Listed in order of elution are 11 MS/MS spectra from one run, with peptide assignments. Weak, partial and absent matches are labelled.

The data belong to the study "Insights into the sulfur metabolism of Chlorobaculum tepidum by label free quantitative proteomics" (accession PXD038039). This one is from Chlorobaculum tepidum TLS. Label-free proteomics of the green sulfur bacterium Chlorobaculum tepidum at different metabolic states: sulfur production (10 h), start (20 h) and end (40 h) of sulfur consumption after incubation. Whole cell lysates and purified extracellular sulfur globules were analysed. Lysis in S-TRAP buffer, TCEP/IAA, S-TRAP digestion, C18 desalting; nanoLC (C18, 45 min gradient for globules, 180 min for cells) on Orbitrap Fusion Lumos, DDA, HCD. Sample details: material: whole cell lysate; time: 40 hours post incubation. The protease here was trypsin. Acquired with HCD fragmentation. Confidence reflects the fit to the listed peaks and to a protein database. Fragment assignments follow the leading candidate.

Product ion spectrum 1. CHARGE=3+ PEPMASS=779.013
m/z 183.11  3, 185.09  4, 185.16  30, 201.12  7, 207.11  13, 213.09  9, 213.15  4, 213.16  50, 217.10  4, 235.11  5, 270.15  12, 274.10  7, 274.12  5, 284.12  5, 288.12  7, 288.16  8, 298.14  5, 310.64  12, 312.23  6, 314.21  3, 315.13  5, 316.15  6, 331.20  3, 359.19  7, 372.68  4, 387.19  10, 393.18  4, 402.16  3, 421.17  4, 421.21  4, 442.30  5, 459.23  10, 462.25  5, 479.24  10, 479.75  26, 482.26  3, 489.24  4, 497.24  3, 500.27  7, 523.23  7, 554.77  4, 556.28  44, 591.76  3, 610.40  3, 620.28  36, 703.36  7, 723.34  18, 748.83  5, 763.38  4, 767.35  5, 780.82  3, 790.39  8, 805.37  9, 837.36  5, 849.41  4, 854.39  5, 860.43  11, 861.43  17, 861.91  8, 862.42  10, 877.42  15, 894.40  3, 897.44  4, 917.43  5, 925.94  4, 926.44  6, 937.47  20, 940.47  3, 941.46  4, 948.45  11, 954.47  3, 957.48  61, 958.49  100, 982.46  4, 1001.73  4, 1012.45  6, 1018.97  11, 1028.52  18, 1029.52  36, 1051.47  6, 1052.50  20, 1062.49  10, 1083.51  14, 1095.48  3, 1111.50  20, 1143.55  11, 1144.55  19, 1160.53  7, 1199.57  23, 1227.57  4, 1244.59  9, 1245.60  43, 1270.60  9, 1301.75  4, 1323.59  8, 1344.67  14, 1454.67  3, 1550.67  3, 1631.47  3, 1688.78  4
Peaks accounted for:
y_5 523.23
y_6 +P 620.28
y_6^2 310.64
y_7 +F 767.35
y_8 +S 854.39
y_10 +AS 1012.45
y_15^2 780.82
y_16^2 +I 837.36
b_2 +FS 235.11
b_4 +GE 421.17
b_10 1111.50
b_12 +PD 1323.59
y_5-64 459.23
y_6-64 556.28
y_7-64 703.36
y_8-64 790.39
y_9-64 877.42
y_10-64 948.45
y_12-64 1160.53
y_15-64^2 748.83
y_16-64^2 805.37
b_2-18 217.10
b_3-18 274.12
b_15-18 1550.67
a_2 207.11
a_4 393.18
a_10 1083.51
Possible identities:
- FSGEQLIQGEPDASSFPSGGM[Oxidation]R with a sodium ion in place of a proton (+21.982 Da) (unlocalised) (0.40)
- none of these (0.60)
Measured neutral mass: 2334.017 Da

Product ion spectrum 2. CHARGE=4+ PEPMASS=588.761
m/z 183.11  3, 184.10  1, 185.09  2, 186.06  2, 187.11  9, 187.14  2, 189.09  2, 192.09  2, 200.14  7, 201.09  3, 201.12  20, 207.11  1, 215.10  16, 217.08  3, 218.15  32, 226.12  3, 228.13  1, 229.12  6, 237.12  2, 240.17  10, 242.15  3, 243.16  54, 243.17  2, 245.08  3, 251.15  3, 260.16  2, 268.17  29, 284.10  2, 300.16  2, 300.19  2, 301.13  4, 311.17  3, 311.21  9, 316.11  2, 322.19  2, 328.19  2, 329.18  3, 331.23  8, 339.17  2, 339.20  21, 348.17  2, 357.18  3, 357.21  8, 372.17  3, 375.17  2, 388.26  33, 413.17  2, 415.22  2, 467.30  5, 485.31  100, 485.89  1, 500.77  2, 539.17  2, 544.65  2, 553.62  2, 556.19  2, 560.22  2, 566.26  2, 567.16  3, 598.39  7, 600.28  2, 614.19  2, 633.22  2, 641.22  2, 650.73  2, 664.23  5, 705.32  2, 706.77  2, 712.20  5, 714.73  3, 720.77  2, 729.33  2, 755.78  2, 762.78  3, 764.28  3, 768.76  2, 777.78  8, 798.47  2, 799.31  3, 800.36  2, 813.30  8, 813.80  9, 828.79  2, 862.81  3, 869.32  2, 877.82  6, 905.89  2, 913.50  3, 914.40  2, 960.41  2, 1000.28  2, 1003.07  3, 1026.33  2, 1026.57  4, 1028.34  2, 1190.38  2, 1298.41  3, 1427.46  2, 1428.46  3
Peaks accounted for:
y_2 +AK 218.15
y_3 +I 331.23
y_4 +G 388.26
y_5 +P 485.31
y_5^2 243.16
y_6 +L 598.39
y_8 +AE 798.47
y_9 +D 913.50
y_10 +L 1026.57
b_2 +VD 215.10
b_3 +I 328.19
b_4 +S 415.22
b_6 +E[Cation:Fe]D 712.20
b_9 +ENA 1026.33
b_13^2 777.78
b_14^2 +A 813.30
b_15^2 +E 877.82
y_2-18 200.14
y_2-17 201.12
y_17-18^2 960.41
a_2 187.11
a_3 300.19
internal-AE 201.09
internal-DE-28 217.08
internal-DI 229.12
internal-GIA 242.15
internal-DE 245.08
internal-HL 251.15
internal-LPG 268.17
internal-LDA 300.16
internal-YH 301.13
internal-DAE 316.11
internal-PGIA 339.20
internal-AYH 372.17
b_14^2 13C 813.80
Possible identities:
- VDISEDENAYHLDAELPGIAK and an iron(III) ion in place of three protons (+52.911 Da), position not fixed by the fragments (0.90)
Species: Chlorobaculum tepidum | Measured neutral mass: 2351.015 Da

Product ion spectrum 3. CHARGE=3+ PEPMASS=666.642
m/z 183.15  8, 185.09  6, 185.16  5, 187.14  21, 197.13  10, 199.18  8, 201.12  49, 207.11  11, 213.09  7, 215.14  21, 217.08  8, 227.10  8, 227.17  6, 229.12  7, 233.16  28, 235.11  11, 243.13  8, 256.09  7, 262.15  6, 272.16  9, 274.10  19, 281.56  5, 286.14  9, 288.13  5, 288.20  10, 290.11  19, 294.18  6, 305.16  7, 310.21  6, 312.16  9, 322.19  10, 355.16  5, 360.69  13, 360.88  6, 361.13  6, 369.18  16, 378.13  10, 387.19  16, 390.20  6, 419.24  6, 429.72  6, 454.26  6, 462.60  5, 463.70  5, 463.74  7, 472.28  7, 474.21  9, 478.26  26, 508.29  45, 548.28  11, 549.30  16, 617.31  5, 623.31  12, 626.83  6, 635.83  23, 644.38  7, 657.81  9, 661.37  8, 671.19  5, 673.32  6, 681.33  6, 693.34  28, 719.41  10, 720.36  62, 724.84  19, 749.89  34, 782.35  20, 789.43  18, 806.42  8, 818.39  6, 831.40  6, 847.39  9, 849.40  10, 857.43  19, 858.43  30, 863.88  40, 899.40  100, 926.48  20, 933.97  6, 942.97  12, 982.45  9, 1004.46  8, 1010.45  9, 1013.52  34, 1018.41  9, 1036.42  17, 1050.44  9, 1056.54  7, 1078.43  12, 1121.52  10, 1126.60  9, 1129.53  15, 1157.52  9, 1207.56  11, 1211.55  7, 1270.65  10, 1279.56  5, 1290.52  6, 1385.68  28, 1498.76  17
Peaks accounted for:
y_2 +FR 322.19
y_4 +SV 508.29
y_5 +D 623.31
y_6 +P 720.36
y_6^2 360.69
y_7 +E 849.40
y_12^2 724.84
y_13^2 +D 782.35
y_14^2 +Y 863.88
y_15^2 +A 899.40
b_2 +SL 201.12
b_3 +A 272.16
b_9 1036.42
y_2-17 305.16
y_7-18 831.40
b_9-18 1018.41
Possible identities:
- SLAYDETFSIEPDSVFR and a sodium ion in place of a proton (+21.982 Da), position not fixed by the fragments (0.90)
Species: Chlorobaculum tepidum | Measured neutral mass: 1996.904 Da

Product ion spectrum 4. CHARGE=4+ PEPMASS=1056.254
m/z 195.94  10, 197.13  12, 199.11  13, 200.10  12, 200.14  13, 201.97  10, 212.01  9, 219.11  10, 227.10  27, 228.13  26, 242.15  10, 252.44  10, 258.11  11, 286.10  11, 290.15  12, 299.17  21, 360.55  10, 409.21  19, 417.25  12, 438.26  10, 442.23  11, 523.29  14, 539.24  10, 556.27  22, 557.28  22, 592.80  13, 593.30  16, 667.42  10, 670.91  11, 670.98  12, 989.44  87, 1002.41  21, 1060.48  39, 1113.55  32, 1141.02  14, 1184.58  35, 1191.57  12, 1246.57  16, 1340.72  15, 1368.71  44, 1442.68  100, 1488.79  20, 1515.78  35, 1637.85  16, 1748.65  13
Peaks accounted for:
y_2 +DR 290.15
y_5^3 +HID 219.11
b_11 1113.55
b_11^2 557.28
b_12 +A 1184.58
b_12^2 592.80
b_14 +IA 1368.71
b_15 +F 1515.78
a_14 1340.72
internal-ADA 258.11
b_12^2 13C 593.30
Possible identities:
- AIETAIRDGADAIAFPELSLTGYNVQDAAQDM[Oxidation]AMHIDDR picked at isotope +1 (0.30)
- AIETAIRDGADAIAFPELSLTGYNVQDAAQDMAM[Oxidation]HIDDR picked at isotope +1 (0.25)
- none of these (0.45)
Measured neutral mass: 4220.987 Da (M+1 peak)

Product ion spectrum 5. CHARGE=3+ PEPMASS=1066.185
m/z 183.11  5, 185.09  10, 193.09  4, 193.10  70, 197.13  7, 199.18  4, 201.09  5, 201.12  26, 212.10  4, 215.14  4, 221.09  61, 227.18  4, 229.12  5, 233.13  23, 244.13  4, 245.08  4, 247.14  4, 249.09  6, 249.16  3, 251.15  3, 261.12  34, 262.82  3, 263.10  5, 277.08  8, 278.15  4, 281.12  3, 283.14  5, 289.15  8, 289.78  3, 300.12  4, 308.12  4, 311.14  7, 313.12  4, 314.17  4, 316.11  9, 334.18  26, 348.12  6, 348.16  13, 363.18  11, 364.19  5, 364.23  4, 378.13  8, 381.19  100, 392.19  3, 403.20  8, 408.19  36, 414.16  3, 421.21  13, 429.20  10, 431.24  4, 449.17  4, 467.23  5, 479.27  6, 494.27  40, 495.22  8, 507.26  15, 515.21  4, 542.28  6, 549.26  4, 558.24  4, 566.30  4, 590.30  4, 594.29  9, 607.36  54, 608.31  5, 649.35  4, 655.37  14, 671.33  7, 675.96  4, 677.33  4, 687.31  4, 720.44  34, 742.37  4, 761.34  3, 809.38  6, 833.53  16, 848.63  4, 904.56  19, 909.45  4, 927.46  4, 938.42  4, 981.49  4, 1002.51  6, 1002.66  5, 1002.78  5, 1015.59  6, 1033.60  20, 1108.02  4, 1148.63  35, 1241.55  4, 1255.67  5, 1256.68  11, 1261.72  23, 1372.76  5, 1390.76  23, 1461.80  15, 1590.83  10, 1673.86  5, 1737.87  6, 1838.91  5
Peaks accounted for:
y_2 +D[Dehydrated]K 244.13
y_3 +H 381.19
y_4 +I 494.27
y_5 +L 607.36
y_6 +I 720.44
y_7 +L 833.53
y_8 +A 904.56
y_9 +E 1033.60
y_10 +D 1148.63
y_11 +L 1261.72
y_12 +E 1390.76
y_13 +A 1461.80
y_14 +E 1590.83
y_15 +M[Oxidation] 1737.87
y_16 +T 1838.91
b_2 +GY 221.09
b_3 +L 334.18
b_4 +S 421.21
b_8 927.46
y_3-18 363.18
y_9-18 1015.59
b_4-18 403.20
b_8-18 909.45
a_2 193.10
internal-LS-18 183.11
internal-SP 185.09
internal-LI-28 199.18
internal-EA 201.09
internal-LS 201.12
internal-LI 227.18
internal-LD 229.12
internal-PY-28 233.13
internal-DE 245.08
internal-FV 247.14
internal-TM[Oxidation] 249.09
internal-IH 251.15
internal-PY 261.12
internal-M[Oxidation]E 277.08
internal-YF-28 283.14
internal-YF 311.14
internal-AEL 314.17
internal-DEA 316.11
internal-M[Oxidation]EA 348.12
internal-SPY 348.16
internal-YLS 364.19
internal-LIH 364.23
internal-ETM[Oxidation] 378.13
internal-PYF 408.19
internal-AELD 429.20
internal-SPYF 495.22
internal-PYFV 507.26
internal-PYFVT 608.31
Possible identities:
- GYLSPYFVTNSETM[Oxidation]EAELDEALILIHD[Dehydrated]K (0.85)
- none of these (0.15)
Calculated mass: 3195.5322 Da | Intensity explained: 79% | Bond coverage: 19 of 27 | Species: Chlorobaculum tepidum | Measured neutral mass: 3195.533 Da

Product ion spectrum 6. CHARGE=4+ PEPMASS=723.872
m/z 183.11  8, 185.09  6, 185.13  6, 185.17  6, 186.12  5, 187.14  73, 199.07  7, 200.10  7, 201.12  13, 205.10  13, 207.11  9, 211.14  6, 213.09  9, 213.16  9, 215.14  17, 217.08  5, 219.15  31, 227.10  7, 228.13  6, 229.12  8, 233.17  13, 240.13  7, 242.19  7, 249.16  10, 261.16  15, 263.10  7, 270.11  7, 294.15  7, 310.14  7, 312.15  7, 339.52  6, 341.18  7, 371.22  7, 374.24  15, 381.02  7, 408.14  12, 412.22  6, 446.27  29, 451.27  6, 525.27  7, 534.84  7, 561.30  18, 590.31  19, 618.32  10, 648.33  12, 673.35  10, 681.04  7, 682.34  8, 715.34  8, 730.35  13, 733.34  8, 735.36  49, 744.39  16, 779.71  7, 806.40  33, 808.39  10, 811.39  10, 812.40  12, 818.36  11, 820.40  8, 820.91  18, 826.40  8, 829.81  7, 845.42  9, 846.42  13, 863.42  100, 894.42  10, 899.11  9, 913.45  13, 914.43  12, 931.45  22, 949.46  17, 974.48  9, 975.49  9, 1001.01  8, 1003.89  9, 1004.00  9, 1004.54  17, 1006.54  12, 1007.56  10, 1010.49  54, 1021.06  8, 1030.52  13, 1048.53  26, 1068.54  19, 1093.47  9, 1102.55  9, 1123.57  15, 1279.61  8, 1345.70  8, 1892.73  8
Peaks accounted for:
y_5 618.32
y_6 +D 733.34
y_7 +L 846.42
y_8 +Q 974.48
y_9 +Q 1102.55
y_11^2 +NF 682.34
y_13^2 +YL 820.40
b_2 +GK 186.12
b_5 +FEV 561.30
y_6-18 715.34
y_12-17^2 730.35
y_13-18^2 811.39
b_8-17 949.46
b_9-18^2 525.27
Possible identities:
- GKFEVEYLTLAYLNFQQLDEADRK picked at isotope +2 (0.90)
Calculated mass: 2889.4549 Da | Intensity explained: 12% | Bond coverage: 9 of 23 | Species: Chlorobaculum tepidum | Measured neutral mass: 2891.459 Da (M+2 peak)

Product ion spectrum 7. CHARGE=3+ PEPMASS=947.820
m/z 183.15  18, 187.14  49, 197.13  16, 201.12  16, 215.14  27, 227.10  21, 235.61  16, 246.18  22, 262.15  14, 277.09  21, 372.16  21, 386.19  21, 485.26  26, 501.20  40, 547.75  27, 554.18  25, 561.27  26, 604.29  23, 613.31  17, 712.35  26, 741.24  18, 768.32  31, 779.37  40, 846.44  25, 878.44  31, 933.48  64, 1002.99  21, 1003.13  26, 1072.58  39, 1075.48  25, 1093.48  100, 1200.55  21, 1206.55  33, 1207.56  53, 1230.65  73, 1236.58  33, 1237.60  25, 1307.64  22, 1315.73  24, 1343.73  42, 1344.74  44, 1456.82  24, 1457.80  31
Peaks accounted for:
y_2 +SR 262.15
y_5 +NAN 561.27
y_8 +ATL 846.44
y_9 +S 933.48
y_12 +STD 1236.58
b_10 1072.58
b_12 +TG 1230.65
b_13 +L 1343.73
b_14 +L 1456.82
a_13 1315.73
b_13 13C 1344.74
Possible identities:
- VGEGIRVVFDTGLLFSTDSATLNANSR picked at isotope +2 (0.90)
Calculated mass: 2838.4512 Da | Intensity explained: 31% | Bond coverage: 9 of 26 | Species: Chlorobaculum tepidum | Measured neutral mass: 2840.438 Da (M+2 peak)

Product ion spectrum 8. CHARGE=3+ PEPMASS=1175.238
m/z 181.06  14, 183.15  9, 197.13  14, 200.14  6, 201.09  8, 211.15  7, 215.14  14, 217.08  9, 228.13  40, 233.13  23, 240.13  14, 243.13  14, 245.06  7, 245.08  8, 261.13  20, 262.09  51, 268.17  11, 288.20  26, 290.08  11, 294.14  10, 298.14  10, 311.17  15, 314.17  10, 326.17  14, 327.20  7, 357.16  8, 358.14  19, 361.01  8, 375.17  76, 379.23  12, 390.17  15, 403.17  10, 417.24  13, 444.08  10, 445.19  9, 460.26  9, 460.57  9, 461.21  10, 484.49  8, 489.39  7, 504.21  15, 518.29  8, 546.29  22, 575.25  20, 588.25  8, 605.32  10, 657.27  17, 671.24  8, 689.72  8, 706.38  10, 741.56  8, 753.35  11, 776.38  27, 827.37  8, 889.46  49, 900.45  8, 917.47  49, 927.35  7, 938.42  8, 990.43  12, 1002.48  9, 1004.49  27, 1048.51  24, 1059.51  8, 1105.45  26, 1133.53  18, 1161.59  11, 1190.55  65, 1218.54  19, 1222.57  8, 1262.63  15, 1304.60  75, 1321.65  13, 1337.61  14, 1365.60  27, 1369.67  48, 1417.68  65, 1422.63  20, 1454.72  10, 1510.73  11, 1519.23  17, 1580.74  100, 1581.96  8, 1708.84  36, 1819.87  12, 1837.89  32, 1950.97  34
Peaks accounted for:
y_6 518.29
y_7 +S 605.32
y_8 +T 706.38
y_10 +PN 917.47
y_11 +M 1048.51
y_12 +L 1161.59
y_13 +T 1262.63
b_8 990.43
b_9 +D 1105.45
b_10 +L 1218.54
b_11 +F 1365.60
b_12 +G 1422.63
y_2-18 200.14
y_10-17 900.45
a_11 1337.61
Possible identities:
- FNREQAEDDLFGPLSEIEGLTLMPNTSGAATAK picked at isotope +1 (0.90)
Calculated mass: 3521.6984 Da | Intensity explained: 16% | Bond coverage: 12 of 32 | Species: Chlorobaculum tepidum | Measured neutral mass: 3522.692 Da (M+1 peak)

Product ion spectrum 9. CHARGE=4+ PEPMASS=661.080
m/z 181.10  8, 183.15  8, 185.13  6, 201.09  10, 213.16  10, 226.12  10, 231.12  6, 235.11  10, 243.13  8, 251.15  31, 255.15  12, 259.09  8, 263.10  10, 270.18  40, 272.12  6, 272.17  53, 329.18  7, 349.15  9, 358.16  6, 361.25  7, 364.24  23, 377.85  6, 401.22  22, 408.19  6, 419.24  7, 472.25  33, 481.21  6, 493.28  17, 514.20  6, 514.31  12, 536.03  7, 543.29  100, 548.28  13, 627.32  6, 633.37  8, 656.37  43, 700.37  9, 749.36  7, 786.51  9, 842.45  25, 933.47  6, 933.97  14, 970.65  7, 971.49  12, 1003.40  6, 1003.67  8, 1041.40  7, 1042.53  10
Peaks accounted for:
y_2 +PR 272.17
y_4 +AE 472.25
y_5 +A 543.29
y_6 +L 656.37
y_7 +W 842.45
y_8 +E 971.49
y_9 +A 1042.53
b_3 +AVV 270.18
b_4 +M 401.22
b_5 +I 514.31
b_7 +GE 700.37
y_2-17 255.15
y_10-18^2 548.28
internal-LA 185.13
internal-EA 201.09
internal-VM 231.12
internal-LE 243.13
internal-EE 259.09
internal-EAA 272.12
Possible identities:
- AVVMIGEVGGNLEEEAAEWLAAEPR picked at isotope +1 (0.90)
Calculated mass: 2639.2901 Da | Intensity explained: 61% | Bond coverage: 11 of 24 | Species: Chlorobaculum tepidum | Measured neutral mass: 2640.291 Da (M+1 peak)

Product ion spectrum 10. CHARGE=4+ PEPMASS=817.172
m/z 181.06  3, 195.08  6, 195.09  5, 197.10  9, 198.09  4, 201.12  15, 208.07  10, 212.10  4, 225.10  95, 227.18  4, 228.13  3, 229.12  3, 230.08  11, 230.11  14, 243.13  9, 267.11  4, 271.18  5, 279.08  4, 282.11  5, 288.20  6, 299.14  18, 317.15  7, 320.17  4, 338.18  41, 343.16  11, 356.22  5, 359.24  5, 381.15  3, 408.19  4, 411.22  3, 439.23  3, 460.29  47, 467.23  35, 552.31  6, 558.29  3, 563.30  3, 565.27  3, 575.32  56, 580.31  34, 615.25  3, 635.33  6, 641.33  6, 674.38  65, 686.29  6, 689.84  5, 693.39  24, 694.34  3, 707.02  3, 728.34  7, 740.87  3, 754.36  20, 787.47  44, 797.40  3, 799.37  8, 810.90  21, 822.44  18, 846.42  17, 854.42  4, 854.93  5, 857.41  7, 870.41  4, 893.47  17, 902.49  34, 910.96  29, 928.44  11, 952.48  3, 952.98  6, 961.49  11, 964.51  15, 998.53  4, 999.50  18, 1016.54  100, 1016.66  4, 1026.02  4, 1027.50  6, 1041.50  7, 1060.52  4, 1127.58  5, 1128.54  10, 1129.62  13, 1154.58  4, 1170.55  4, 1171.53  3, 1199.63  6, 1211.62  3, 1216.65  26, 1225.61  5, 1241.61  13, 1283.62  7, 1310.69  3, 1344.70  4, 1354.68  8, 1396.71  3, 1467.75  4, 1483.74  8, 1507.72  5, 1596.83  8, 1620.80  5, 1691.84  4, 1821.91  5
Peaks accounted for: nothing assigned
Possible identities: unassigned
Measured neutral mass: 3264.659 Da

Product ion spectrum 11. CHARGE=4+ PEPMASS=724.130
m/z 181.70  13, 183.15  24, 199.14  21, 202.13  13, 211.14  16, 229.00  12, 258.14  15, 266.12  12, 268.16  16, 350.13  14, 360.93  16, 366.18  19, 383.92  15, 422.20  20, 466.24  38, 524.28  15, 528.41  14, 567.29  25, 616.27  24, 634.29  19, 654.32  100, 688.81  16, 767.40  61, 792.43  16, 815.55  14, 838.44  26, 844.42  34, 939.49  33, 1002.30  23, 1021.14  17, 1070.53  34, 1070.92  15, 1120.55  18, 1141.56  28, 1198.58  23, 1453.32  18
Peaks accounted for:
y_4 466.24
y_5 +T 567.29
y_6 +S 654.32
y_7 +L 767.40
y_8 +A 838.44
y_9 +T 939.49
y_10 +M 1070.53
y_11 +A 1141.56
y_12 +G 1198.58
b_7 634.29
b_9 +PL 844.42
b_7-18 616.27
internal-PL-28 183.15
internal-PL 211.14
internal-SGL 258.14
internal-VAP 268.16
Possible identities:
- ASGM[Oxidation]TVAPLVSGLINGPLGAMTALSTGFSR picked at isotope +1 (0.85)
- ASGM[Oxidation]TVAPLVSGLIN[Deamidated]GPLGAMTALSTGFSR (0.05)
Calculated mass: 2891.4885 Da | Intensity explained: 62% | Bond coverage: 11 of 29 | Species: Chlorobaculum tepidum | Measured neutral mass: 2892.491 Da (M+1 peak)